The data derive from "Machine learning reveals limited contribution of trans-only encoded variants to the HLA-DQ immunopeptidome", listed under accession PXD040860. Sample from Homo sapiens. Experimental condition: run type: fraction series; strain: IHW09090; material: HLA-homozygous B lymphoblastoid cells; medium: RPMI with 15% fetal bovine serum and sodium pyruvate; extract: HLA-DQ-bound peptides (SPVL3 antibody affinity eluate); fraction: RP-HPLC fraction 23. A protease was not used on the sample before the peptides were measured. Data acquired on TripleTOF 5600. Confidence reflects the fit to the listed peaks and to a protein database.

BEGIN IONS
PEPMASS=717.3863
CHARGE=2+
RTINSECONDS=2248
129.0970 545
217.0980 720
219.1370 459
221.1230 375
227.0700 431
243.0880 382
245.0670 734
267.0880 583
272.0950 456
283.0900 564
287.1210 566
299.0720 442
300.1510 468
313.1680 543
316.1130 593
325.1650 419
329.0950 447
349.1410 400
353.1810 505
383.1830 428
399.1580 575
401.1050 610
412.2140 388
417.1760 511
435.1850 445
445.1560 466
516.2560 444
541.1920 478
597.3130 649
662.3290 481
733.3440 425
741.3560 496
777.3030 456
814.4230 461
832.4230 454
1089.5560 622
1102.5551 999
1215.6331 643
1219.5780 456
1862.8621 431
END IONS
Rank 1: EAVAYGAAVQAAILS - 90%
Molecular formula: C64H104N16O21 | Precursor error: +1.3 ppm | Cleavages seen: 5 of 14 | Source protein: Heat shock cognate 71 kDa protein (HSPA8, P11142) | Protein positions: 367-381
Assignments: 1102.5551 [b12]; 1215.6331 [b13]; 353.1810 [b4-H2O]; 300.1510 [b3]; 814.4230 [b9-H2O]; 219.1370 [y2]; 832.4230 [b9]; 733.3440 [b8]